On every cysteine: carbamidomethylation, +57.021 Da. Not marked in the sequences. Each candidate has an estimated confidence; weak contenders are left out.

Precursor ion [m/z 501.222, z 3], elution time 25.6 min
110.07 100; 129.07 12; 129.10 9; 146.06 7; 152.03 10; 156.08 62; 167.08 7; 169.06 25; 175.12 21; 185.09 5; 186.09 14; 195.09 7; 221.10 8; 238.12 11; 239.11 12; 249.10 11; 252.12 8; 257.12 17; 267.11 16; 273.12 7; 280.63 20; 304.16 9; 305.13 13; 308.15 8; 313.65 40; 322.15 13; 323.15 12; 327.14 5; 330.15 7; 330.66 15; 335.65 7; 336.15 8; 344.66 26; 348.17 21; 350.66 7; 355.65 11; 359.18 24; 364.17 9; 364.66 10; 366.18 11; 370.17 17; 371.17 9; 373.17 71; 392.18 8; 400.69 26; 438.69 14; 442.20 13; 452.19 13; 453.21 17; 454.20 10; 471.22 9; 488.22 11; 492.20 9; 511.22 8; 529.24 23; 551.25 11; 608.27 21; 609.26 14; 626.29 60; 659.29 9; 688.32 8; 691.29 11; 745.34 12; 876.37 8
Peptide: GQHEVHGMPSANTH (0.99)
Modified residues: none; Formula: C61H92N22O21S; Theoretical neutral mass: 1500.6528 Da; Bond coverage: 12 of 13; Observed mass: 1500.644 Da; Order not fixed by the main ion series: G1-Q2
Explained peaks: 110.07 [imm(H)] | 373.17 [b7++] | 156.08 [y1] | 626.29 [y6] | 313.65 [y6++] | 344.66 [b6++] | 169.06 [b2-NH3] | 529.24 [y5] | 608.27 [y6-H2O] | 348.17 [internal-HEV-H2O] | 257.12 [y2] | 370.17 [internal-PSAN] | 267.11 [internal-HE] | 609.26 [y6-NH3] | 186.09 [b2] | 438.69 [b8++] | 442.20 [y4] | 452.19 [b4] | 305.13 [b3-H2O] | 239.11 [y2-H2O] | 745.34 [b7] | 129.07 [y2++] | 323.15 [b3] | 249.10 [internal-HE-H2O] | 366.18 [internal-HEV] | 551.25 [b5] | 364.66 [b7-NH3++] | 371.17 [y3] | 364.17 [b7-H2O++] | 471.22 [internal-PSANT] | 511.22 [y5-H2O] | 688.32 [b6] | 876.37 [b8] | 336.15 [b6-NH3++] | 195.09 [internal-HG] | 167.08 [internal-PS-H2O] | 273.12 [internal-SAN] | 335.65 [b6-H2O++] | 185.09 [internal-PS]

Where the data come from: Sample: Homo sapiens. The spectra were recorded with HCD fragmentation.